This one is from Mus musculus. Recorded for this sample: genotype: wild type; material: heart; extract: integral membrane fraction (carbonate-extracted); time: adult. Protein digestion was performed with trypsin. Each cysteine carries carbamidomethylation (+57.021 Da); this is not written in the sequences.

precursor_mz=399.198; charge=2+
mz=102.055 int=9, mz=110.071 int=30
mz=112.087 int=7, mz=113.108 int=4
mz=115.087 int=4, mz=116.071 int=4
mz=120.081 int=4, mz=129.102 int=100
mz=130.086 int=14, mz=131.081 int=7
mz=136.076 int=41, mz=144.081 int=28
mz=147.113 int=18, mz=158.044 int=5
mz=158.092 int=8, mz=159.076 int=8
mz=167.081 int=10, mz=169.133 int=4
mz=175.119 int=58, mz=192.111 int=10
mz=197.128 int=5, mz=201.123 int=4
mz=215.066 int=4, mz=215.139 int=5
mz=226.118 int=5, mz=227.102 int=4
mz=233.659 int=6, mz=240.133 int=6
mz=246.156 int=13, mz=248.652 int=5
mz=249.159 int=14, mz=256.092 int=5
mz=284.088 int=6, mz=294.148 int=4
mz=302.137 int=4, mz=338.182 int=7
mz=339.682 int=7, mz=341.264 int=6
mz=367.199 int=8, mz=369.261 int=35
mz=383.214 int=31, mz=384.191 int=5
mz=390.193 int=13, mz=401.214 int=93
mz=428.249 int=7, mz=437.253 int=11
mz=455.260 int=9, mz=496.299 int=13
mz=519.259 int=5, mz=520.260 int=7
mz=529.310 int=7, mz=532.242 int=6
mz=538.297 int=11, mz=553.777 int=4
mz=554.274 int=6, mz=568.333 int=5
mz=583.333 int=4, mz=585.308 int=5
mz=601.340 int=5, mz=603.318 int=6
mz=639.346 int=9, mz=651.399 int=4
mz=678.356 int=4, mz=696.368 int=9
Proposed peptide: (fo)-EGSLHAR 80%
Precursor neutral mass: 796.381 Da
Fragment annotation:
| m/z | ion |
|---|---|
| 175.12 | y1 |
| 246.16 | y2 |
| 383.21 | y3 |
| 496.30 | y4 |
| 248.65 | y4^2 |
| 583.33 | y5 |
| 158.04 | b1 |
| 215.07 | b2 |
| 158.09 | y1-NH3 |
| 284.09 | b3-H2O |
| 390.19 | precursor-H2O^2 |
| 338.18 | int. SLH |
| 102.06 | Imm-E |
| 110.07 | Imm-H |
| 112.09 | Imm-R-NH3 |